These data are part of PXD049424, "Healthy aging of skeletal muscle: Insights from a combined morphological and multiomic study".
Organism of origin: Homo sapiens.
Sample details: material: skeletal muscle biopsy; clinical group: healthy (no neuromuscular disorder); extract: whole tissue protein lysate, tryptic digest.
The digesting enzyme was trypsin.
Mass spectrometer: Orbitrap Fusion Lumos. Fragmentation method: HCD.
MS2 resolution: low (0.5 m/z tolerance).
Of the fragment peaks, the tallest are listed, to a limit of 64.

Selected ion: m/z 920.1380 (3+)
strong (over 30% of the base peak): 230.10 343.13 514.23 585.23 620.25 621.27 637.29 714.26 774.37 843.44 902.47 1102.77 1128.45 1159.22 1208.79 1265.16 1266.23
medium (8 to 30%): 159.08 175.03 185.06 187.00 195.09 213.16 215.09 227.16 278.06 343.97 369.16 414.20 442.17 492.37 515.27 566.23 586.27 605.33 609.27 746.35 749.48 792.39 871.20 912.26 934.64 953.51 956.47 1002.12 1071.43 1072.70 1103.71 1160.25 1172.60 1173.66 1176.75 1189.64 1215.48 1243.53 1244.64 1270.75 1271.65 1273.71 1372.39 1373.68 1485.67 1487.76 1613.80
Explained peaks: 175.03: y1+ +R; 514.23: y6+; 585.23: y7+ +A; 714.26: y8+ +E; 843.44: y9+ +E; 956.47: y10+ +I; 1071.43: y11+ +D; 1128.45: y12+ +G; 1243.53: y13+ +D; 1485.67: y15+ +LE; 1613.80: y16+ +K; 1102.77: y21++; 1159.22: y22++ +L; 1208.79: y23++ +V; 1265.16: y24++ +L; 230.10: b2+ +TQ; 343.13: b3+ +L; 442.17: b4+ +V; 1273.71: b11+; 637.29: b11++; 215.09: y2-NH3+; 749.48: b13-H2O++; 414.20: a4+; 515.27: y6+ M+1; 1244.64: y13+ M+1
Possible identities:
#1 TQLVLYENALKLEDGDIEEAPGAGGR (0.99)
Precursor mass error: +3.6 ppm
Share of listed intensity explained: 47%
Bond coverage: 15 of 25
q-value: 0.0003
Protein: FH1/FH2 domain-containing protein 1 (FHOD1, Q9Y613)
Protein positions: 325-350
Observed mass: 2757.392 Da